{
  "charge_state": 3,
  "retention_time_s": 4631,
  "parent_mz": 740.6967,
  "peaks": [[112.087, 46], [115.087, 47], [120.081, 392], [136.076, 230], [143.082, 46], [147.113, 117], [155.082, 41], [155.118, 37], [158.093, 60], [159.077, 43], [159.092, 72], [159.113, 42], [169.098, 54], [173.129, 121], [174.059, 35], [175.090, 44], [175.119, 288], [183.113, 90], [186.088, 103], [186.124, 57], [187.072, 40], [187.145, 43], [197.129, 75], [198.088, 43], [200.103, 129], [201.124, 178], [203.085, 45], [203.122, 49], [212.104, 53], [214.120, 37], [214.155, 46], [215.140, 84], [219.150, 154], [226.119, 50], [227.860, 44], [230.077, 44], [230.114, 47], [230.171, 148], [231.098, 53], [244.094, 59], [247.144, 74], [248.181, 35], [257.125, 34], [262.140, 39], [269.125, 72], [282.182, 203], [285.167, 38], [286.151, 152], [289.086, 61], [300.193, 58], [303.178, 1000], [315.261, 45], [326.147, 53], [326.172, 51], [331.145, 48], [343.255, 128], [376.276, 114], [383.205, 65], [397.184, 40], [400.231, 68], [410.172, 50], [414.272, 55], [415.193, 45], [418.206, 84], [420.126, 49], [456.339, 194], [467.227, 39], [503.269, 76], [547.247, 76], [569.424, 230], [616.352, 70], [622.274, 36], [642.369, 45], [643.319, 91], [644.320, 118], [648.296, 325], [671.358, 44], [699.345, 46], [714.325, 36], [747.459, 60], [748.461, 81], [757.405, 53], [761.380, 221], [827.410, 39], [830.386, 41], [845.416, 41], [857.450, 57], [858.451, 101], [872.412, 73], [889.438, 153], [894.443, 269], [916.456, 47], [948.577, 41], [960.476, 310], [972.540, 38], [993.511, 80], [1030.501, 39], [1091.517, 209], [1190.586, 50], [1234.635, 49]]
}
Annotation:
175.119	y1 +R
303.178	y2 +Q
418.206	y3 +D
547.247	y4 +E
648.296	y5 +T
761.380	y6 +I
889.438	y7 +Q
960.476	y8 +A
1091.517	y9 +M
1190.586	y10 +V
201.124	b2 +IS
300.193	b3 +V
845.416	b9
916.456	b10 +A
1030.501	b11 +N
158.093	y1-NH3
285.167	y2-H2O
286.151	y2-NH3
872.412	y7-NH3
183.113	b2-H2O
282.182	b3-H2O
827.410	b9-H2O
173.129	a2
115.087	int AA-CO
143.082	int AA
159.077	int GT
175.090	int MA-CO
186.088	int AN
186.124	int NV-CO
187.145	int IT-CO
197.129	int IT-H2O
200.103	int QA
203.085	int MA
212.104	int TQ-H2O
214.120	int NV
215.140	int IT
230.114	int TQ
231.098	int TE
244.094	int DQ
257.125	int AAN
331.145	int MAQ
112.087	immonium R-NH3
Peptide: ISVMGGTQAANVMAQITEDQR - secure, 99%
Elemental formula: C90H154N28O33S2; Share of listed intensity explained: 52%; Cleavages seen: 14 of 20; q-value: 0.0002; Protein: Probable methylcrotonoyl-CoA carboxylase beta chain, mitochondrial (Mccc2, Q9V9A7); Organism: Drosophila melanogaster; Stretches of unproven order: I1-S2, M4-A9

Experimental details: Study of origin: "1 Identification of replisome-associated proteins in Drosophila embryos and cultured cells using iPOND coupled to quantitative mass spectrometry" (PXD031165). The sample was sourced from Drosophila melanogaster. Experimental condition: extract: iPOND streptavidin pull-down of EdU-labelled nascent chromatin; multiplexed conditions: EdU pulse and thymidine chase replicates. Digestion enzyme: trypsin. The experiment used HCD for fragmentation.